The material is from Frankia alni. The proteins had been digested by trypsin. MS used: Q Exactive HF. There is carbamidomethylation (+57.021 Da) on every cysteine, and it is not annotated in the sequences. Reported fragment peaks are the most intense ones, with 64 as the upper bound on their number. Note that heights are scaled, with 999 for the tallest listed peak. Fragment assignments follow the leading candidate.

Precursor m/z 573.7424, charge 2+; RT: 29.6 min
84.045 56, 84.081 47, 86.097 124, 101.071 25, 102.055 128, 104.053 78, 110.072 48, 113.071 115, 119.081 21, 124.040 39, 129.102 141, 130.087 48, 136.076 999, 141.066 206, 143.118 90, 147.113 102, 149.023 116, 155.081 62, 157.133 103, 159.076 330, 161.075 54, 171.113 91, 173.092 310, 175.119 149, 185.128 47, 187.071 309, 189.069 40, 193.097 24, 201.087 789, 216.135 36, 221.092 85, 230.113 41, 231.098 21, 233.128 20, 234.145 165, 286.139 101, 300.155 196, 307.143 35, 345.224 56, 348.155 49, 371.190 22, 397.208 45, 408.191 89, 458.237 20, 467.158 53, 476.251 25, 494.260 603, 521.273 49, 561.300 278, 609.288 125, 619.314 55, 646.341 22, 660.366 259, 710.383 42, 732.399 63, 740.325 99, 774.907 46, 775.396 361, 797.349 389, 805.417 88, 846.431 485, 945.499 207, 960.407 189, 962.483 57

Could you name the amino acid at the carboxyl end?
K, lysine.

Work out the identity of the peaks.
84.045 -> E-H2O immonium; 84.081 -> K-NH3 immonium; 102.055 -> E immonium; 104.053 -> M immonium; 129.102 -> y1-H2O; 130.087 -> y1-NH3; 136.076 -> Y immonium; 147.113 -> y1; 159.076 -> a2; 187.071 -> b2; 216.135 -> y2-H2O; 234.145 -> y2; 348.155 -> internal PYS; 397.208 -> y3; 467.158 -> internal YGMD; 476.251 -> y4-H2O; 494.260 -> y4; 609.288 -> y5; 740.325 -> y6; 797.349 -> y7; 960.407 -> y8

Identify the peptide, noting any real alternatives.
GEYGMDPYSK (very strong, 99%)

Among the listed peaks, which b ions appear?
b2.

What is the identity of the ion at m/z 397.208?
Ion: y3. m/z: 397.208. Corresponds to the last 3 residues (YSK), charge 1+.

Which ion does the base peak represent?
m/z 136.076 represents Y immonium, namely the immonium ion of tyrosine.

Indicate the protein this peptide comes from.
ATP-dependent Clp protease proteolytic subunit (clpP, Q0RPH2), residues 38 to 47.